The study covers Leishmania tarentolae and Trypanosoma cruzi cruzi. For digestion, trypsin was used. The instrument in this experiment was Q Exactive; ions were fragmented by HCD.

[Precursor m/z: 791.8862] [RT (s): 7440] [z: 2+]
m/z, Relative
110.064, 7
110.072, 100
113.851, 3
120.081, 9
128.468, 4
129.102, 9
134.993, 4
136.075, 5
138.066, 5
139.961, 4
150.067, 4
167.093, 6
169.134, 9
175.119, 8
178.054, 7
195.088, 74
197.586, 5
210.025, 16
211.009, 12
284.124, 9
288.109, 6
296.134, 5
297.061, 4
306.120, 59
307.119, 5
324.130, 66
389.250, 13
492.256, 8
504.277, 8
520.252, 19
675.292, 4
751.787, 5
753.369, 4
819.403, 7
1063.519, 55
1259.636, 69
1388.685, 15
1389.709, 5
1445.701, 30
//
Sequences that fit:
* HGEPVPFWEDLTR, probability 0.99
Modified residues: none
Elemental formula: C73H103N19O21
Theoretical neutral mass: 1581.7576 Da
Mass error: +0.2 ppm
Matched intensity: 81%
Bonds covered: 8 of 12
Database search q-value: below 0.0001
Source protein: Uncharacterized protein (LtaPh_3538400, A0A640KV72)
Residues: 79-91
Observed mass: 1581.758 Da
Order taken from the database: P4-V5, P6-F7, W8-E9, L11-T12
Explained peaks:
175.119 → y1
389.250 → y3
504.277 → y4
819.403 → y6
1063.519 → y8
1259.636 → y10
1388.685 → y11
1445.701 → y12
195.088 → b2
324.130 → b3
520.252 → b5
306.120 → b3-H2O
167.093 → a2
296.134 → a3
492.256 → a5
284.124 → GEP internal
110.072 → imm H
120.081 → imm F